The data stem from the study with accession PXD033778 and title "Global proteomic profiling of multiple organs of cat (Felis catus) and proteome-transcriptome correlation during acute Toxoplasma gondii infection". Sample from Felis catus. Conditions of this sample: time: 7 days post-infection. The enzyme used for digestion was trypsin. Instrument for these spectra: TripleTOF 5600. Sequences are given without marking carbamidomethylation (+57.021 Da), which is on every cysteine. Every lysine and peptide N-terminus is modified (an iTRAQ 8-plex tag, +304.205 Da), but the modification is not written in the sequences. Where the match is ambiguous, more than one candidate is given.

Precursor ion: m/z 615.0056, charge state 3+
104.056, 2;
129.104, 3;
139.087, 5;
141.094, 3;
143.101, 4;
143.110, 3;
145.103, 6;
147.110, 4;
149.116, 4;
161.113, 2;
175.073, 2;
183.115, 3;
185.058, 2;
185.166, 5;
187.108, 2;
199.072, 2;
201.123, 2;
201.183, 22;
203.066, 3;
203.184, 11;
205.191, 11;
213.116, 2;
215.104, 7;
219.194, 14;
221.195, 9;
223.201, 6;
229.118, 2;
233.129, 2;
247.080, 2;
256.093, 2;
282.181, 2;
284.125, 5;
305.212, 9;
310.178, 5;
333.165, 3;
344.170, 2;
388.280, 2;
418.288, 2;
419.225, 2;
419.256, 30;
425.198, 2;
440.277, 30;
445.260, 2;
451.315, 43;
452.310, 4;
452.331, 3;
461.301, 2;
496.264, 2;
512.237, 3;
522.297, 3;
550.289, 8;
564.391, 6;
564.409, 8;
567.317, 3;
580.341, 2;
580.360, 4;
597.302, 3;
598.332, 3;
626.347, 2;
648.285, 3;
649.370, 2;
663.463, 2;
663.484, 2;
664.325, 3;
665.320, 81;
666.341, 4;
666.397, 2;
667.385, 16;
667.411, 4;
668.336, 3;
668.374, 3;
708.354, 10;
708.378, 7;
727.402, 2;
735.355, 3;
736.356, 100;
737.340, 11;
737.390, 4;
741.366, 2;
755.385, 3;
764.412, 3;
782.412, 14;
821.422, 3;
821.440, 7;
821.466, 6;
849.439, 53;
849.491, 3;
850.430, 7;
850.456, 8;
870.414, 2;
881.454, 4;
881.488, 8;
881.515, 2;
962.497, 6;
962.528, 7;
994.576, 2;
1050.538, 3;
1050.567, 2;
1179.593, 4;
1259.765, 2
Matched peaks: 736.356: b4, 665.320: b3, 849.439: b5, 451.315: y1, 419.256: b1, 667.385: y3, 782.412: y4, 305.212: tag ion, 550.289: b2, 881.488: y5, 215.104: int VD, 821.440: a5, 962.528: b6, 580.360: y2, 522.297: a2, 648.285: b3-NH3, 203.066: int DS, 764.412: y4-H2O, 994.576: y6, 187.108: int VD-CO, 649.370: y3-H2O
Assignment: NMDAIIVDSEK (0.99)
PTMs: only the fixed ones
Chemical formula: C65[13C]14H135N19[15N]2O26S
Monoisotopic mass: 1842.0018 Da
From protein: Structural maintenance of chromosomes protein (SMC1A, A0ABI7W7H7)
Location: 569-579
Protein's organism: Felis catus
Measured neutral mass: 1841.995 Da
Order not fixed by the main ion series: none